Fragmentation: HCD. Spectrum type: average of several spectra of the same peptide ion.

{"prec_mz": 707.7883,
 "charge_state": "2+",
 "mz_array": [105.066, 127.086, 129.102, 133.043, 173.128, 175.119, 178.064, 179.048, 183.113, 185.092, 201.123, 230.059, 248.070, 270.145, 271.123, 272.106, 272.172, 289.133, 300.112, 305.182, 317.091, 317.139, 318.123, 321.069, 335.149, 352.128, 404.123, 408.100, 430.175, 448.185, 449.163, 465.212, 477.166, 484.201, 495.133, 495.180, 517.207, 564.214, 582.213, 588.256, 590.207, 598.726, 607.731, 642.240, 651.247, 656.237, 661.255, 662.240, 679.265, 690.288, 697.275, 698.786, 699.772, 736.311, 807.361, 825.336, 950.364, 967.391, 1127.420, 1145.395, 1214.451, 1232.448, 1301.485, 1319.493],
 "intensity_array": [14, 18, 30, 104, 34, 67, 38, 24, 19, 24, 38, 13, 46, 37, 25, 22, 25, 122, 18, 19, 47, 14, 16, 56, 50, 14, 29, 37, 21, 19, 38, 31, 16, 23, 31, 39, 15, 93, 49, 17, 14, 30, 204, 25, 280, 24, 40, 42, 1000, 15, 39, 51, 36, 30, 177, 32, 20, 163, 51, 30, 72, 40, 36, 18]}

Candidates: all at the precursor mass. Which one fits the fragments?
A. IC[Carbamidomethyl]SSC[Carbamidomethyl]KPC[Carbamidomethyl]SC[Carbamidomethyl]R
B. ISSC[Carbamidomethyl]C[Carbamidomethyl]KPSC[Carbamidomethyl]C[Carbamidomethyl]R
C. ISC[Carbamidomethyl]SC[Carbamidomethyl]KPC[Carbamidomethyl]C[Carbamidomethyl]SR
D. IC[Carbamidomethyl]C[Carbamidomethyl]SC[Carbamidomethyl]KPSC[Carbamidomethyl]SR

ISSC[Carbamidomethyl]C[Carbamidomethyl]KPSC[Carbamidomethyl]C[Carbamidomethyl]R, choice B. Looking at matched b and y ions, we get 11 for A, 17 for B, 13 for C and 3 for D.

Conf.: high, 99%
Peak labels: 175.119 is y1 | 335.149 is y2 | 495.180 is y3 | 582.213 is y4 | 679.265 is y5 | 807.361 is y6 | 967.391 is y7 | 484.201 is y7^2 | 1127.420 is y8 | 564.214 is y8^2 | 1214.451 is y9 | 607.731 is y9^2 | 1301.485 is y10 | 651.247 is y10^2 | 201.123 is b2 | 448.185 is b4 | 736.311 is b6 | 317.139 is y2-H2O | 318.123 is y2-NH3 | 477.166 is y3-H2O | 661.255 is y5-H2O | 662.240 is y5-NH3 | 950.364 is y7-NH3 | 598.726 is y9-H2O^2 | 642.240 is y10-H2O^2 | 183.113 is b2-H2O | 270.145 is b3-H2O | 430.175 is b4-H2O | 590.207 is b5-H2O | 173.128 is a2 | 698.786 is p-H2O^2 | 185.092 is int(PS) | 230.059 is int(SC[Carbamidomethyl]-H2O) | 248.070 is int(SC[Carbamidomethyl]) | 289.133 is int(C[Carbamidomethyl]K) | 321.069 is int(C[Carbamidomethyl]C[Carbamidomethyl]) | 408.100 is int(SC[Carbamidomethyl]C[Carbamidomethyl]) | 449.163 is int(C[Carbamidomethyl]C[Carbamidomethyl]K) | 495.133 is int(SSC[Carbamidomethyl]C[Carbamidomethyl]) | 133.043 is imm. C(cam)